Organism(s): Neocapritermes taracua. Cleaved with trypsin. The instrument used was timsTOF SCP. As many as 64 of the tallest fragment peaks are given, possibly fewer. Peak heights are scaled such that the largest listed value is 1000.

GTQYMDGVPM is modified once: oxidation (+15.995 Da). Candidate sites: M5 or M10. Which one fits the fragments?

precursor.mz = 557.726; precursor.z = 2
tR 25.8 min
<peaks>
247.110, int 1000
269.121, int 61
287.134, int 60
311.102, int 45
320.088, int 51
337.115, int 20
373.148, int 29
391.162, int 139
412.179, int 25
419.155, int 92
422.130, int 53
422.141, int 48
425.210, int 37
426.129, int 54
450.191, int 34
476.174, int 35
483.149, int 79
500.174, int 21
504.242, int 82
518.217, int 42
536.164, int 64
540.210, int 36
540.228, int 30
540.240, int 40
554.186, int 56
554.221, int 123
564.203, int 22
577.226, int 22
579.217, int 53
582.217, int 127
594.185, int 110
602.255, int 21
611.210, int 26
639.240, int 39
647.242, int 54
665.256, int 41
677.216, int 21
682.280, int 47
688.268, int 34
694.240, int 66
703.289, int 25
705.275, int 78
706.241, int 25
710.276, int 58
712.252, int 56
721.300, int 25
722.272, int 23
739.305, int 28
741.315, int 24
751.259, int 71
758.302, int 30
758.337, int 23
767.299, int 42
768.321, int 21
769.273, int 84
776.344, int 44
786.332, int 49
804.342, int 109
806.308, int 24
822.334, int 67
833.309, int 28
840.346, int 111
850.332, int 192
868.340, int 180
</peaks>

y2 at 247.110, b7 at 769.273 and b8 at 868.340 can be matched with the modification on M5, but not with it on M10. site: M5 | peptide: GTQYM(ox)DGVPM.

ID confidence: 0.99
Annotation: 247.110 is y2, 269.121 is b3-H2O, 287.134 is b3, 311.102 is internal YM(ox), 320.088 is internal M(ox)DG, 419.155 is internal M(ox)DGV, 426.129 is internal YM(ox)D, 450.191 is b4, 483.149 is internal YM(ox)DG, 518.217 is y5, 540.210 is internal TQYM(ox), 554.186 is internal QYM(ox)D, 579.217 is b5-H2O, 647.242 is y6-H2O, 665.256 is y6, 694.240 is b6-H2O, 705.275 is b7-CH4SO, 712.252 is b6, 751.259 is b7-H2O, 769.273 is b7, 804.342 is b8-CH4SO, 840.346 is a8, 850.332 is b8-H2O, 868.340 is b8